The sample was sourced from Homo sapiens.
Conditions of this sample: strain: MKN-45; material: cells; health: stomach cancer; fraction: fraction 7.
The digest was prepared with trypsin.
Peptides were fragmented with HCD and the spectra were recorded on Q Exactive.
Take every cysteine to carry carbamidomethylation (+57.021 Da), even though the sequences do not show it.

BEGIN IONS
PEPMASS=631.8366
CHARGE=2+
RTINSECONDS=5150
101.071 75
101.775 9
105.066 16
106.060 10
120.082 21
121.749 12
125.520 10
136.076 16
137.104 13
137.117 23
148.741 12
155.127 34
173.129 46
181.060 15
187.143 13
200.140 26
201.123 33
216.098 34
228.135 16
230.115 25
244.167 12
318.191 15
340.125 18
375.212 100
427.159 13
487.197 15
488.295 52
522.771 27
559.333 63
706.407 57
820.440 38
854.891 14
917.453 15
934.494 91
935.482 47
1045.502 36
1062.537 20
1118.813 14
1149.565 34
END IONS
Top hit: LSQNNFALGYK(+8) - 0.99
Formula: C51[13C]6H87N13[15N]2O17
Calculated monoisotopic mass: 1261.6546 Da
Matched intensity: 64%
From protein: Non-selective voltage-gated ion channel VDAC3 (VDAC3, Q9Y277)
Taxon: Homo sapiens
Measured neutral mass: 1261.659 Da
Peaks accounted for:
375.212: y3
934.494: y8
101.071: immonium Q
559.333: y5
706.407: y6
488.295: y4
173.129: a2
820.440: y7
155.127: y1
216.098: internal-SQ
201.123: b2
137.117: y1-H2O
120.082: immonium F
1062.537: y9
136.076: immonium Y
917.453: y8-NH3
318.191: y2